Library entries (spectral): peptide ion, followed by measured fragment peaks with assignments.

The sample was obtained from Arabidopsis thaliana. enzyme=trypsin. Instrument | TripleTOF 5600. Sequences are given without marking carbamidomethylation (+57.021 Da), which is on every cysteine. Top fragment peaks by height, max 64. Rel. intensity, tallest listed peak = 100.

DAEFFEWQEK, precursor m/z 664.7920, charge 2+
133.086 | 33
159.076 | 22 "a2"
168.103 | 22
187.067 | 33
187.138 | 33
213.154 | 22
215.139 | 44
242.113 | 22
258.150 | 22
268.162 | 22
316.117 | 71 "b3"
333.104 | 22
344.172 | 33
352.126 | 22
387.206 | 22
412.242 | 33
448.251 | 42
512.193 | 48
549.304 | 33
562.275 | 67
625.357 | 78
659.315 | 56
676.334 | 100
719.335 | 44 "y5"
775.402 | 68
840.437 | 33
866.406 | 100 "y6"
867.380 | 22
915.480 | 36
925.378 | 22 "b7"
933.473 | 33
1013.473 | 100 "y7"
1029.559 | 22
1142.520 | 22 "y8"
1172.589 | 40
1195.517 | 11
1195.580 | 11
1269.645 | 33
1269.652 | 100
1270.629 | 33
1368.681 | 11
1368.738 | 11
1383.786 | 22
1533.450 | 12
Match probability: 0.99

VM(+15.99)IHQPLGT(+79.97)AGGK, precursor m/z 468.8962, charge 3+
110.073 | 73 "immonium H"
129.104 | 15 "y1-H2O"
130.092 | 11
155.091 | 11
166.088 | 32
175.121 | 35
183.154 | 10
184.109 | 13
185.058 | 17
204.137 | 21 "y2"
212.067 | 12
212.103 | 10
223.159 | 10
230.079 | 48
233.140 | 19
234.124 | 17
247.110 | 16 "b2"
251.152 | 30
252.146 | 12
261.157 | 23 "y3"
262.155 | 9
266.125 | 14
269.124 | 11
278.125 | 9
287.102 | 27
294.178 | 9
295.152 | 25
300.144 | 10
312.181 | 36
316.181 | 17
326.150 | 12
332.194 | 27 "y4"
334.188 | 18
337.151 | 15
351.209 | 13
355.164 | 36
360.205 | 10
372.189 | 12
379.206 | 22 "internal IHQ"
383.156 | 9
398.190 | 17
408.237 | 9
411.199 | 12
415.226 | 33 "y5-H3PO4"
425.261 | 62
472.255 | 78 "y6-H3PO4"
497.253 | 25 "b4"
514.277 | 13
526.239 | 11
538.345 | 100
561.307 | 12
570.227 | 16 "y6"
585.336 | 27 "y7-H3PO4"
625.313 | 22 "b5"
625.322 | 18
651.431 | 17
682.385 | 59 "y8-H3PO4"
708.455 | 56
780.371 | 16 "y8"
780.380 | 9
793.421 | 30
920.502 | 11
1207.636 | 17 "y12-H3PO4"
1305.598 | 10 "y12"
Match probability: 0.99

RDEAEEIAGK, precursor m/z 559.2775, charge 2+
102.056 | 7 "immonium E"
112.051 | 24
113.051 | 7
129.103 | 17 "y1-H2O"
130.085 | 7 "y1-NH3"
136.061 | 7
147.113 | 10 "y1"
152.059 | 21
204.136 | 24 "y2"
273.134 | 7
275.169 | 10 "y3"
288.077 | 7
310.113 | 7
319.061 | 7
353.025 | 7
356.150 | 7
384.761 | 17
401.173 | 24 "b3"
402.018 | 10
437.834 | 10
472.213 | 10 "b4"
541.233 | 14
556.228 | 10
573.257 | 27
599.289 | 10
601.261 | 45 "b5"
633.279 | 10
685.285 | 21
702.304 | 62 "a6"
713.260 | 7 "b6-NH3"
730.303 | 100 "b6"
736.329 | 9
785.869 | 7
798.417 | 7
815.388 | 17 "a7"
815.433 | 4
816.343 | 7
843.384 | 27 "b7"
886.431 | 51 "a8"
914.418 | 41 "b8"
943.444 | 7 "y9-H2O"
972.422 | 7
988.420 | 3
988.477 | 3
989.460 | 7
1058.511 | 7
1174.428 | 3
1219.605 | 4
Match probability: 0.99

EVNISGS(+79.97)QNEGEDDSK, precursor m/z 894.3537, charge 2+
112.074 | 7
129.104 | 14 "y1-H2O"
152.058 | 27
158.111 | 27
184.132 | 14
200.137 | 32
229.113 | 18
234.153 | 14
277.117 | 11
306.038 | 14
325.149 | 48 "b3-H2O"
334.183 | 14
343.161 | 38 "b3"
410.249 | 14
411.230 | 14
428.241 | 14
438.242 | 14 "b4-H2O"
456.249 | 27 "b4"
464.199 | 39 "y4"
508.236 | 20
525.269 | 48 "b5-H2O"
543.280 | 20 "b5"
559.178 | 14
597.389 | 11
650.260 | 55 "y6"
658.535 | 14
722.791 | 20
723.265 | 14 "y13(2+)"
742.286 | 19
745.028 | 14
779.296 | 20 "y7"
780.288 | 27 "y14(2+)"
827.837 | 27
885.346 | 27 "parent-H2O(2+)"
1004.399 | 11 "y9-NH3"
1021.426 | 14 "y9"
1090.426 | 34 "y10-H3PO4"
1147.459 | 55 "y11-H3PO4"
1192.933 | 14
1199.434 | 14
1216.434 | 14
1217.472 | 15
1234.481 | 100 "y12-H3PO4"
1245.428 | 46 "y11"
1314.447 | 14 "y12-H2O"
1324.475 | 14
1332.458 | 87 "y12"
1333.483 | 20
1439.538 | 7 "b13"
1439.603 | 7
1671.697 | 30
1689.731 | 50
1695.048 | 7
1754.615 | 11
1786.860 | 7
1817.872 | 7
2001.651 | 14
Match probability: 0.99